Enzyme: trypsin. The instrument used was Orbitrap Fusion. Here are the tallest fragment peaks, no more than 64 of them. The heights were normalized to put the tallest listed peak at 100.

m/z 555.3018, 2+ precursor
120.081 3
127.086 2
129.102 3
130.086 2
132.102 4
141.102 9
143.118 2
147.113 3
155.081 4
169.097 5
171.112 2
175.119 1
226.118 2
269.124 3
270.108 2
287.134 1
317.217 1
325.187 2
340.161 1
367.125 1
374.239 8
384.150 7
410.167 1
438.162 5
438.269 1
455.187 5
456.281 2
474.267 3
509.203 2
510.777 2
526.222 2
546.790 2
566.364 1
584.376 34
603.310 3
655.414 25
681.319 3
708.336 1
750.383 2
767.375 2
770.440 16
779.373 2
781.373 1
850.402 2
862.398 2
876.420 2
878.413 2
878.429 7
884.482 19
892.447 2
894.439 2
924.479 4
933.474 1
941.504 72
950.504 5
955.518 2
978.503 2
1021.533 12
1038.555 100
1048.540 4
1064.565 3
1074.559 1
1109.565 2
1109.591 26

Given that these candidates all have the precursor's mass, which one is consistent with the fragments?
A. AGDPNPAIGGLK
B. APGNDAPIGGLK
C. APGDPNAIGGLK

B, peptide APGNDAPIGGLK. A count of matched b and y ions gives 7 for A, 15 for B and 9 for C.

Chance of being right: 0.99
Peak labels: 147.113 y(1), 317.217 y(3), 374.239 y(4), 584.376 y(6), 655.414 y(7), 770.440 y(8), 884.482 y(9), 941.504 y(10), 1038.555 y(11), 169.097 b(2), 226.118 b(3), 340.161 b(4), 455.187 b(5), 526.222 b(6), 850.402 b(10), 129.102 y(1)-H2O, 130.086 y(1)-NH3, 924.479 y(10)-NH3, 1021.533 y(11)-NH3, 510.777 y(11)-H2O(2+), 438.162 b(5)-NH3, 509.203 b(6)-NH3, 141.102 a(2), 546.790 parent-NH3(2+), 1109.591 parent, 127.086 int. PG-CO, 143.118 int. IG-CO, 155.081 int. PG, 171.112 int. IG, 269.124 int. PGN, 325.187 int. PIGG, 384.150 int. PGND, 438.269 int. PIGGL